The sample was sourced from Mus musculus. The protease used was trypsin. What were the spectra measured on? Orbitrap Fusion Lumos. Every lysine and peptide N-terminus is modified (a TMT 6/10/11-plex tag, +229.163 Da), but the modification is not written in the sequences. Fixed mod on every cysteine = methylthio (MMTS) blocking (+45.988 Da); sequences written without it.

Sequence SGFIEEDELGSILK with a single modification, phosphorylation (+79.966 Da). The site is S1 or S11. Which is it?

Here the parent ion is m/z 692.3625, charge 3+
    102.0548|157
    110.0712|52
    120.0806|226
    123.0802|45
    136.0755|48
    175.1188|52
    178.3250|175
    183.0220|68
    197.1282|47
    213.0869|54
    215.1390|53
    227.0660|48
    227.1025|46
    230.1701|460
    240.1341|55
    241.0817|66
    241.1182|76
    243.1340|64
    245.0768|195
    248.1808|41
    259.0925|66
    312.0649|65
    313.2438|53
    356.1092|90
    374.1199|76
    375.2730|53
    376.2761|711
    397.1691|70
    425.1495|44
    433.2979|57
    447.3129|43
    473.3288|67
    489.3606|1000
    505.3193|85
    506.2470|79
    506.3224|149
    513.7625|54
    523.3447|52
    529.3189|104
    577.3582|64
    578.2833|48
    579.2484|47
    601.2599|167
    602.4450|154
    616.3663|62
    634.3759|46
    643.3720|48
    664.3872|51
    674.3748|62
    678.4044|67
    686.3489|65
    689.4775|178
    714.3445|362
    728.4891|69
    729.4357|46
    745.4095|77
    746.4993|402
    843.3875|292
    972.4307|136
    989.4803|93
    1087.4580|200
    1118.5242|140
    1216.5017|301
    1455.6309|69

S1, not S11, is consistent with b(4) at 714.3445, y(5) at 746.4993 and b(8) at 1216.5017. The answer is S1, corresponding to S(+79.97)GFIEEDELGSILK.

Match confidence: 99%
Interpreted peaks:
376.2761: y(1)
489.3606: y(2)
602.4450: y(3)
689.4775: y(4)
746.4993: y(5)
397.1691: b(1)
601.2599: b(3)
714.3445: b(4)
843.3875: b(5)
972.4307: b(6)
1087.4580: b(7)
1216.5017: b(8)
728.4891: y(5)-H2O
616.3663: b(4)-H3PO4
745.4095: b(5)-H3PO4
989.4803: b(7)-H3PO4
1118.5242: b(8)-H3PO4
1455.6309: b(11)-H2O
686.3489: a(4)
215.1390: internal IE-CO
227.0660: internal ED-H2O
241.0817: internal EE-H2O
243.1340: internal IE
245.0768: internal ED
259.0925: internal EE
356.1092: internal EED-H2O
374.1199: internal EED
102.0548: imm(E)
120.0806: imm(F)
230.1701: tag ion